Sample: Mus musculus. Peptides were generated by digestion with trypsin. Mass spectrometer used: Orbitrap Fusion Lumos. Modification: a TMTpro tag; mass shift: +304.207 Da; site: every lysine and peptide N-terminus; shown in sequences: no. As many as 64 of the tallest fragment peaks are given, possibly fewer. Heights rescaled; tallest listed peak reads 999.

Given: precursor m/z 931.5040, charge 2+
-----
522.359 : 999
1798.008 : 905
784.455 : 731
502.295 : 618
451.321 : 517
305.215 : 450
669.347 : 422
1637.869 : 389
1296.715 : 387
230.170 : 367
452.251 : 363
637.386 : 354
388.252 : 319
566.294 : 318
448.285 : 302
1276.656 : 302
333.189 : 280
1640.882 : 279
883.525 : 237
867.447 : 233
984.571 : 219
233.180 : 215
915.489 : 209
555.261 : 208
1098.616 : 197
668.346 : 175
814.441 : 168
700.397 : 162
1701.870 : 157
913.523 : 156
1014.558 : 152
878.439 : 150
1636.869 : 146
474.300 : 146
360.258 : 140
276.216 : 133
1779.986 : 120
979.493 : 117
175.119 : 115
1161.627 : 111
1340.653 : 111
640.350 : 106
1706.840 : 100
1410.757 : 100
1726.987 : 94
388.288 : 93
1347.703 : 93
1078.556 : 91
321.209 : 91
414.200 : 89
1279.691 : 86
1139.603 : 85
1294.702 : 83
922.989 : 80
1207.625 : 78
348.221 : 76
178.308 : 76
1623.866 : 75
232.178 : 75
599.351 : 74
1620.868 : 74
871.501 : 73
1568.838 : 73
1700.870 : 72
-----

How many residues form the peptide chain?
Residues: 11.

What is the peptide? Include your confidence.
M(+15.99)NPTNTVFDAK
Confidence in the match: confident
Not ruled out: n/a

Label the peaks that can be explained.
522.36,y2
784.46,y4
502.30,b2-CH4SO
451.32,y1
305.22,intact tag
1296.72,y9
452.25,b1
637.39,y3
566.29,b2
1276.66,b9-CH4SO
883.53,y5
984.57,y6
915.49,b6-CH4SO
1098.62,y7
814.44,b5-CH4SO
700.40,b4-CH4SO
1014.56,b7-CH4SO
878.44,b5
979.49,b6
1161.63,b8-CH4SO
1340.65,b9
640.35,y9-NH3^2
1410.76,y10
1078.56,b7
414.20,internal PTNT
1279.69,y9-NH3
922.99,parent-NH3^2
1207.63,b8-H2O
599.35,b3-CH4SO

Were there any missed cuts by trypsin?
Missed cleavages: none.

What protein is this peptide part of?
Heat shock cognate 71 kDa protein (Hspa8, P63017), residues 61 to 71.

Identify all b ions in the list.
b1, b2, b5, b6, b7 and b9.